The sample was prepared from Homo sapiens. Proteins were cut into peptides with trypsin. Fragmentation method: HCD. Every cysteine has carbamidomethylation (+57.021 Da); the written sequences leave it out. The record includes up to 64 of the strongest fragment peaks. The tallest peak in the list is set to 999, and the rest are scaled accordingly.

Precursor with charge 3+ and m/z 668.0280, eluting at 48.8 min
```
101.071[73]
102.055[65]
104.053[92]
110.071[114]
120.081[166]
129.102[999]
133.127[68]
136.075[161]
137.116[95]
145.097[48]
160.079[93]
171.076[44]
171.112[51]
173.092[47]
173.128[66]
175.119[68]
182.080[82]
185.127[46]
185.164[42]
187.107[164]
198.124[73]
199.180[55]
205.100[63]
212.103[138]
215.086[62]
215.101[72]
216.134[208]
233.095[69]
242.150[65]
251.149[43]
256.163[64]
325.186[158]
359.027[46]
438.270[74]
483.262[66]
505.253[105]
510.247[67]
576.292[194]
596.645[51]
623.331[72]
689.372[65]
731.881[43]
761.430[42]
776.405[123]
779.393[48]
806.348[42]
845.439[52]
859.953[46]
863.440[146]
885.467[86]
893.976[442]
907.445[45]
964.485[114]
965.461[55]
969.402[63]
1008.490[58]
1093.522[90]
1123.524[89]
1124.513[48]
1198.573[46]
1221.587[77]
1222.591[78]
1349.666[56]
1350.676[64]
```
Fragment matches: 101.071 -> Imm-Q; 102.055 -> Imm-E; 175.119 -> y1; 198.124 -> b2-H2O; 216.134 -> b2; 325.186 -> PNL internal; 438.270 -> PNLL internal; 505.253 -> y4; 576.292 -> y5; 689.372 -> y6; 731.881 -> y13 2+; 776.405 -> y7; 845.439 -> y15 2+; 863.440 -> y8; 885.467 -> y16-NH3 2+; 893.976 -> y16 2+; 964.485 -> y9; 1093.522 -> y10; 1221.587 -> y11; 1222.591 -> y11 iso1; 1349.666 -> y12; 1350.676 -> y12 iso1
First choice: SKPNLLKQETSSLACGLR
How sure: 99%
Modifications: only the fixed ones
Theoretical neutral mass: 2001.0677 Da
Error: -2.8 ppm
Intensity explained: 39%
Bonds covered: 13 of 17
Neutral mass: 2001.062 Da
Residues the ladder does not order: S1-K2, N4-L5, C15-L17